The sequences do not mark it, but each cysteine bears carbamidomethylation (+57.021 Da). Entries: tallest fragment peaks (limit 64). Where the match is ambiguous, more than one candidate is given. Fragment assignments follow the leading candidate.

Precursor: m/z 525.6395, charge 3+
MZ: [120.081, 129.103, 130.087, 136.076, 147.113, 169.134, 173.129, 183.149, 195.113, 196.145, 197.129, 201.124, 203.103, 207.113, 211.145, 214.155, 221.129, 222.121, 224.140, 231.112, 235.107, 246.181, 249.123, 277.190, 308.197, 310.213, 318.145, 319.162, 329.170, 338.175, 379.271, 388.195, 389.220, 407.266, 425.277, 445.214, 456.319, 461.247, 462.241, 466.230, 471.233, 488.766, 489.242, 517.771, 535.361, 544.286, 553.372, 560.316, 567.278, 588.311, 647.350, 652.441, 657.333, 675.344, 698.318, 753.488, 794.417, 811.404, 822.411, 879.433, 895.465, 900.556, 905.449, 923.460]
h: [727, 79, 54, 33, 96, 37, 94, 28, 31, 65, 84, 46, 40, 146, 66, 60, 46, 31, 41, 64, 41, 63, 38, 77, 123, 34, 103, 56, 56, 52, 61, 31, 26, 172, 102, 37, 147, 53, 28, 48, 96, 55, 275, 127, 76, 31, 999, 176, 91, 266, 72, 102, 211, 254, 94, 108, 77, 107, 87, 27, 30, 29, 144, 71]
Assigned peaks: {"y1": 147.11, "y2": 246.18, "y4": 456.32, "y5": 553.37, "y5++": 277.19, "y6": 652.44, "y7": 753.49, "y8": 900.56, "b4": 388.20, "b5": 489.24, "b6": 588.31, "b7": 675.34, "b7++": 338.18, "b8": 822.41, "b9": 923.46, "y1-H2O": 129.10, "y1-NH3": 130.09, "b5-H2O": 471.23, "b7-H2O": 657.33, "b7-H2O++": 329.17, "b9-H2O": 905.45, "a5": 461.25, "a6": 560.32, "a7": 647.35, "a8": 794.42, "a9": 895.47, "VP-CO internal": 169.13, "TV-CO internal": 173.13, "PL-CO internal": 183.15, "PP internal": 195.11, "VP internal": 197.13, "TV internal": 201.12, "SF-CO internal": 207.11, "PL internal": 211.15, "FT-CO internal": 221.13, "FT-H2O internal": 231.11, "SF internal": 235.11, "FT internal": 249.12, "PPL internal": 308.20, "PLV internal": 310.21, "VPPL internal": 407.27, "Imm-F": 120.08}
Hits:
#1 RSSGTVSFTVPPLVK [99%]
PTMs: none
Backbone bonds with an ion: 10 of 14
Measured neutral mass: 1573.897 Da
Stretches of unproven order: R1-G4, P12-L13

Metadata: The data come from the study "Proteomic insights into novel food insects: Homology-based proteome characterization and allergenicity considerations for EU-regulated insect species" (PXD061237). Conditions of this sample: material: dried whole insect powder. Protease for the digest: trypsin. Acquired on Q Exactive HF.